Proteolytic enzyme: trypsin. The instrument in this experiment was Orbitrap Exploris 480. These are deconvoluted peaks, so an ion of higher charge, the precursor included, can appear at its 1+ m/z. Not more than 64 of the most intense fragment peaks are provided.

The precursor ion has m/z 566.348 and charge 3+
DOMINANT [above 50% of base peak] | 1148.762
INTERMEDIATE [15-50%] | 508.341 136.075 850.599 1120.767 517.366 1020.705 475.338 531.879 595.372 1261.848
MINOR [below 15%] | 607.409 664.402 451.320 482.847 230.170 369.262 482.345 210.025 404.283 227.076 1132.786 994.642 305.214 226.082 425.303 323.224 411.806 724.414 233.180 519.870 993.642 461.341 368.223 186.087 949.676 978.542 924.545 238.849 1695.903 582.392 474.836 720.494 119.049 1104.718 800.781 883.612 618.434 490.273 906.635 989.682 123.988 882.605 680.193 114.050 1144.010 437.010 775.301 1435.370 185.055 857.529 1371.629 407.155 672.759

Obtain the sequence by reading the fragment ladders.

Precursor record: m/z 566.348 | charge 3+ | neutral mass 1696.022 Da.

Take water plus a proton (19.018) as the start and read the y series from the C-terminus:
y1 451.320: +432.302 = K(+304.21)
y2 508.341: +57.021 = G
y3 607.409: +99.068 = V
y4 720.494: +113.085 = L/I
From the final y ion to the whole peptide (MH+): 976.54 = an unresolved gap

With a proton (1.007) as the starting point, the b ladder from the N-terminus reads:
b1 404.283: +403.276 = V with the terminal +304.21
b2 517.366: +113.083 = L/I
b3 664.402: +147.036 = M(+15.99)

b 664.402 plus y 720.494 differs from the neutral mass plus two protons by 313.14 = an unresolved gap

These singly charged ions give only part of the sequence: [+304.2071]-VLM[+15.9949](313.14 Da)LVGK[+304.2071]. Read L as L or I.

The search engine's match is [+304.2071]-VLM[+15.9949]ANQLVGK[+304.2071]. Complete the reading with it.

ANQ weighs 313.139, for the gap of 313.14.
The peptide's calculated mass is 1696.020 Da.

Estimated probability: 0.99
Ions assigned:
y1 451.320
y2 508.341
y3 607.409
y4 720.494
b1 404.283
b2 517.366
b3 664.402
whole tag 305.214